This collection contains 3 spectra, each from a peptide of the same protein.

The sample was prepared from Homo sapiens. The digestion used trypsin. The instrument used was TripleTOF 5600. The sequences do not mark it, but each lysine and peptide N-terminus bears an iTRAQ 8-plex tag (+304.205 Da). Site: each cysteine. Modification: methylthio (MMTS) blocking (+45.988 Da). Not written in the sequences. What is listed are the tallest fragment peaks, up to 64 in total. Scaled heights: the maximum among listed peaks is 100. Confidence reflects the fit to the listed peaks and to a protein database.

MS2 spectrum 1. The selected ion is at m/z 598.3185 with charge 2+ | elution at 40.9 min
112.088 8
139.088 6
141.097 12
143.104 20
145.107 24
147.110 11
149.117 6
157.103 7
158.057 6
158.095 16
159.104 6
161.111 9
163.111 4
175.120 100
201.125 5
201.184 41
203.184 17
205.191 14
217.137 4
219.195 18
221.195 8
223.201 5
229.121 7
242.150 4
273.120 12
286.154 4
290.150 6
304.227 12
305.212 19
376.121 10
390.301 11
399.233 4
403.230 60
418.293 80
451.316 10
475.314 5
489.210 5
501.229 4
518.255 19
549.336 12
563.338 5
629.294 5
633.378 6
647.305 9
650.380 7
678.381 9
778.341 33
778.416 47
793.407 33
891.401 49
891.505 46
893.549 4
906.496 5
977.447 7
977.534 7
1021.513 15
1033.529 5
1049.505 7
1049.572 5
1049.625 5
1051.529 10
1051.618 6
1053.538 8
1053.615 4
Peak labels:
y(1) +R 175.120
y(2) +D 290.150
y(3) +L 403.230
y(4) +D 518.255
y(5) +E 647.305
y(6) +M 778.341
b(1) +L 418.293
b(2) +M 549.336
b(3) +E 678.381
b(4) +D 793.407
b(5) +L 906.496
b(6) +D 1021.513
y(1)-NH3 158.095
y(2)-NH3 273.120
y(4)-NH3 501.229
y(5)-H2O 629.294
a(1) 390.301
a(3) 650.380
imm R-NH3 112.088
whole tag 305.212
Peptide call: LMEDLDR
Match probability: 99%
Other contenders: none

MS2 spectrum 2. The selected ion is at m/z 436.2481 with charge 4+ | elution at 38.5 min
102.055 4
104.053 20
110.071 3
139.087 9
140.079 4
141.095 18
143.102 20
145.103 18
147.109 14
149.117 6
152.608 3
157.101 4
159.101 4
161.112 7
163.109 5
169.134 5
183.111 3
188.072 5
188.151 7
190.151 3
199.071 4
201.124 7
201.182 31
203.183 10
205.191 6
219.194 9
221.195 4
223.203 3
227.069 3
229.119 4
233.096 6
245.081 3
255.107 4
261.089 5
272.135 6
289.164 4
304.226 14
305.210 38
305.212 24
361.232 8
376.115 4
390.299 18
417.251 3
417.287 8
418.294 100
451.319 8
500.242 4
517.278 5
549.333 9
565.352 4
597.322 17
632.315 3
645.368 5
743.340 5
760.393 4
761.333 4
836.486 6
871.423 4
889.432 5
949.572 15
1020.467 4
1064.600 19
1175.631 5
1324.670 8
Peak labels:
y(1) +K 451.319
y(2) +N 565.352
y(3)^2 +R 361.232
y(4) +D 836.486
y(5) +L 949.572
y(6) +D 1064.600
y(7)^2 +E 597.322
y(8) +M 1324.670
b(1) +L 418.294
b(2) +M 549.333
y(7)-H2O 1175.631
a(1) 390.299
internal MED 376.115
internal DLDR 500.242
imm E 102.055
imm M 104.053
whole tag 305.210
Peptide call: LMEDLDRNK
Match probability: 99%
Other contenders: none

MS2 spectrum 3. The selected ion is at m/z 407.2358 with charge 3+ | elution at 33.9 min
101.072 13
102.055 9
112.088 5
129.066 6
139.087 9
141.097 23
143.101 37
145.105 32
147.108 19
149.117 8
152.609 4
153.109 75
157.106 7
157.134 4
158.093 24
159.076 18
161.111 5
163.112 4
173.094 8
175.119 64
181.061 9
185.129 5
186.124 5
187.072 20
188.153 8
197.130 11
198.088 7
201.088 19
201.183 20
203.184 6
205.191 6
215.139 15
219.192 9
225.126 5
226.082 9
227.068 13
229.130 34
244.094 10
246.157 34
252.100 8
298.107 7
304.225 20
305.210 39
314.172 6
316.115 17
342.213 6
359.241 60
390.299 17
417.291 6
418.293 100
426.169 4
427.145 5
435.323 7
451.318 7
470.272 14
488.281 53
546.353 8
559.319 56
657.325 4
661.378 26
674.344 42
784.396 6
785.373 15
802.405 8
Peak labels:
y(1) +R 175.119
y(2) +A 246.157
y(3) +I 359.241
y(4) +E 488.281
y(5) +A 559.319
y(6) +D 674.344
y(7) +Q 802.405
b(1) +L 418.293
b(2) +Q 546.353
b(3) +D 661.378
y(1)-H2O 157.106
y(1)-NH3 158.093
y(2)-NH3 229.130
y(3)-NH3 342.213
y(4)-H2O 470.272
y(6)-NH3 657.325
y(7)-H2O 784.396
y(7)-NH3 785.373
a(1) 390.299
internal IA-CO 157.134
internal DA-CO 159.076
internal IA 185.129
internal DA 187.072
internal AE 201.088
internal QD 244.094
internal AEI 314.172
internal DAE 316.115
imm Q 101.072
imm E 102.055
imm R-NH3 112.088
whole tag 305.210
Peptide call: LQDAEIAR
Match probability: 99%
Other contenders: none

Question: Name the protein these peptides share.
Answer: Protein S100-A6 (S100A6, P06703).

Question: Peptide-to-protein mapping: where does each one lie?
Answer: LQDAEIAR (48-55), LMEDLDR (56-62), LMEDLDRNK (56-64).

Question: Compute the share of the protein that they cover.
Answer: 19%, that is 17 of 90 residues.